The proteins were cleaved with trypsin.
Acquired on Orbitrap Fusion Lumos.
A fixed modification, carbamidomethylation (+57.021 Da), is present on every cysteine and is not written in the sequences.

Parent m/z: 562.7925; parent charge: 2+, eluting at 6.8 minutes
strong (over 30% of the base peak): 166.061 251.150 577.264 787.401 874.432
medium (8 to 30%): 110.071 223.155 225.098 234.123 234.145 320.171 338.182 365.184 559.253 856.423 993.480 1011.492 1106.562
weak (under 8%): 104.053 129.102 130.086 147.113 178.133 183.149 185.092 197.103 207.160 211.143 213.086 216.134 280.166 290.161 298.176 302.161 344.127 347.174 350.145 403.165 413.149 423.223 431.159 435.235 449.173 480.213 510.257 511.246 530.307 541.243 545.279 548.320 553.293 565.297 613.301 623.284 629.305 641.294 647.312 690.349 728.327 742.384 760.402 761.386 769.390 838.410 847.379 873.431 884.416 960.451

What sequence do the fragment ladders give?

Converting the precursor at m/z 562.7925 (2+) to neutral mass gives 1123.570 Da.

For the y series, read from the C-terminus and start from water plus a proton (19.018):
y1 147.113: +128.095 = K
y2 234.145: +87.032 = S
y3 365.184: +131.039 = M
y4 480.213: +115.029 = D
y5 577.264: +97.051 = P
y6 690.349: +113.085 = L/I
y7 787.401: +97.052 = P
y8 874.432: +87.031 = S
y9 1011.492: +137.060 = H
MH+ minus the last y ion: 113.09 = L/I

b fragments, read from the N-terminus, starting with one proton (1.007):
b2 251.150: +250.143 = a gap that could be H + L/I
b3 338.182: +87.032 = S
b4 435.235: +97.053 = P
b5 548.320: +113.085 = L/I
b7 760.402: +212.082 = a gap that could be D + P
From the end of the b ladder to the whole peptide (MH+, less water): 346.17 = a gap, not read here

The matching peptide is IHSPIPDMSK; 1123.570 Da is its calculated mass. These steps cannot tell L from I.

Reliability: near certain, 99%
Matched peaks:
- 104.053: imm(M)
- 110.071: imm(H)
- 129.102: y(1)-H2O
- 130.086: y(1)-NH3
- 147.113: y(1)
- 183.149: int PI-CO
- 185.092: int SP
- 197.103: int HS-CO
- 211.143: int PI
- 213.086: int PD
- 216.134: y(2)-H2O
- 223.155: a(2)
- 225.098: int HS
- 234.145: y(2)
- 251.150: b(2)
- 280.166: int SPI-H2O
- 298.176: int SPI
- 320.171: b(3)-H2O
- 338.182: b(3)
- 344.127: int PDM
- 347.174: y(3)-H2O
- 365.184: y(3)
- 423.223: int PIPD
- 431.159: int PDMS
- 435.235: b(4)
- 480.213: y(4)
- 530.307: b(5)-H2O
- 548.320: b(5)
- 559.253: y(5)-H2O
- 577.264: y(5)
- 641.294: int PIPDMS
- 690.349: y(6)
- 742.384: b(7)-H2O
- 760.402: b(7)
- 769.390: y(7)-H2O
- 787.401: y(7)
- 856.423: y(8)-H2O
- 873.431: b(8)-H2O
- 874.432: y(8)
- 960.451: b(9)-H2O
- 993.480: y(9)-H2O
- 1011.492: y(9)